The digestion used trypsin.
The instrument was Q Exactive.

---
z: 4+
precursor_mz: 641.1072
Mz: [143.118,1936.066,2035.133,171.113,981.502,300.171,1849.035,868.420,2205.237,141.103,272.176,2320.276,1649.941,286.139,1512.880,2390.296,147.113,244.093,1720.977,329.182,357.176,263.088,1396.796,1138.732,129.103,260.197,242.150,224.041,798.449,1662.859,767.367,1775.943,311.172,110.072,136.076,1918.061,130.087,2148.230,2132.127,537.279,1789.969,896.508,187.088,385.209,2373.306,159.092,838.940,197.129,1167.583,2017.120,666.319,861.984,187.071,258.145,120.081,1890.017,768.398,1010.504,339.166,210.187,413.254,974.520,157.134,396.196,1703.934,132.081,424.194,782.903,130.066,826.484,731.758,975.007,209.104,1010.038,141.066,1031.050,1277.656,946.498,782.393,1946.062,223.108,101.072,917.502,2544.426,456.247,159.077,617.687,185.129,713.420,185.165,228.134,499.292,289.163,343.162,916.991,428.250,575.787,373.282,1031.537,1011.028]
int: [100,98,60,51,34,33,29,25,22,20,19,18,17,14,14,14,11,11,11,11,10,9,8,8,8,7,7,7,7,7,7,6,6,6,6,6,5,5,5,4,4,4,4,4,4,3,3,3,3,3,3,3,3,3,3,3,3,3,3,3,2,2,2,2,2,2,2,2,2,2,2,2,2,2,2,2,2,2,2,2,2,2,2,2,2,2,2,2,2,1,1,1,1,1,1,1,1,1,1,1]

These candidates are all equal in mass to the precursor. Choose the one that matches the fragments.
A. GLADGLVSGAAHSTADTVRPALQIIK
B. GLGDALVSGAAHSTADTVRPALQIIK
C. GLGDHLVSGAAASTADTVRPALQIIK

It's A: GLADGLVSGAAHSTADTVRPALQIIK. Matched b and y ions per candidate: 19 for A, 17 for B and 10 for C.

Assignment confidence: almost certain, 99%
Assigned peaks: 147.113 = y1 | 260.197 = y2 | 373.282 = y3 | 1138.732 = y10 | 713.420 = y13^2 | 1512.880 = y14 | 1649.941 = y15 | 1720.977 = y16 | 896.508 = y17^2 | 1849.035 = y18 | 1936.066 = y19 | 2035.133 = y20 | 2148.230 = y21 | 2205.237 = y22 | 2320.276 = y23 | 171.113 = b2 | 242.150 = b3 | 357.176 = b4 | 1031.050 = b22^2 | 129.103 = y1-H2O | 130.087 = y1-NH3 | 1703.934 = y16-NH3 | 1918.061 = y19-H2O | 2017.120 = y20-H2O | 2373.306 = y24-H2O | 339.166 = b4-H2O | 1031.537 = b12-H2O | 143.118 = a2 | 329.182 = a4 | 157.134 = internal-LA-CO | 159.077 = internal-AD-CO | 185.129 = internal-LA | 187.071 = internal-AD | 209.104 = internal-AH | 244.093 = internal-ADG | 286.139 = internal-DGL | 385.209 = internal-DGLV | 101.072 = Q immonium | 110.072 = H immonium